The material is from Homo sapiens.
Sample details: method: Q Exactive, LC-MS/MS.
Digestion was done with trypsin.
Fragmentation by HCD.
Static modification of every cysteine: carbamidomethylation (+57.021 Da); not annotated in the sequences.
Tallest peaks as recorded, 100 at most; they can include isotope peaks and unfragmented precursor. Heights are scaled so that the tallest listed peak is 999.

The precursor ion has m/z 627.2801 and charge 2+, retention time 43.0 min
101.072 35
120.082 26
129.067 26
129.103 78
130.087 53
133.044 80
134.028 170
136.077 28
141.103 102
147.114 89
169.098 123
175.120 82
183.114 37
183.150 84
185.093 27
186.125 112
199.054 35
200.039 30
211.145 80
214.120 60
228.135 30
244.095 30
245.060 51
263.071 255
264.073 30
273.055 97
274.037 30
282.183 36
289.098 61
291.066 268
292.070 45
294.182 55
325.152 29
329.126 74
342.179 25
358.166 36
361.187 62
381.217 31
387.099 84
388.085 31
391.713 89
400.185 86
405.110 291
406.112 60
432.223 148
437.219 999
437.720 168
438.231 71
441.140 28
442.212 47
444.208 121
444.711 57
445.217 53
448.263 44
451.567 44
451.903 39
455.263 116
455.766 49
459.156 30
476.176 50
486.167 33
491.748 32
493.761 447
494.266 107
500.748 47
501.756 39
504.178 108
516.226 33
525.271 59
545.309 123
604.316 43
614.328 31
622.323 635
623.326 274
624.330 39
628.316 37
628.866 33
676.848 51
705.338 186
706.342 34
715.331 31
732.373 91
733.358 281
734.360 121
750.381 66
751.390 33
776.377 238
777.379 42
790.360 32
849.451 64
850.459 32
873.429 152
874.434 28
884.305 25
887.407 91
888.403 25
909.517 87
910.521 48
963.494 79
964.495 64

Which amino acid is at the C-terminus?
K = lysine.

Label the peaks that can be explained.
147.114  y1 +K
294.182  y2 +F
381.217  y3 +S
525.271  y5 +SG
622.323  y6 +P
750.381  y7 +Q
849.451  y8 +V
405.110  b3 +CEN[+0.9840]
504.178  b4 +V
129.103  y1-H2O
130.087  y1-NH3
604.316  y6-H2O
732.373  y7-H2O
733.358  y7-NH3
387.099  b3-H2O
388.085  b3-NH3
486.167  b4-H2O
133.044  a1
101.072  immonium Q
120.082  immonium F
406.112  b3 M+1
623.326  y6 M+1
624.330  y6 M+2
734.360  y7-NH3 M+1
751.390  y7 M+1
850.459  y8 M+1

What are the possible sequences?
CEN[+0.9840]VQPSGSFK (99%)

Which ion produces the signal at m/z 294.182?
Peak at m/z 294.182, assigned y2: the last 2 residues (FK), charge 1+.

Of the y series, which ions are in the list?
y1, y2, y3, y5, y6, y7 and y8.

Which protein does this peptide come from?
Serine dehydratase-like (SDSL, Q96GA7), residues 38 to 48.

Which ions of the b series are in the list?
b3 and b4.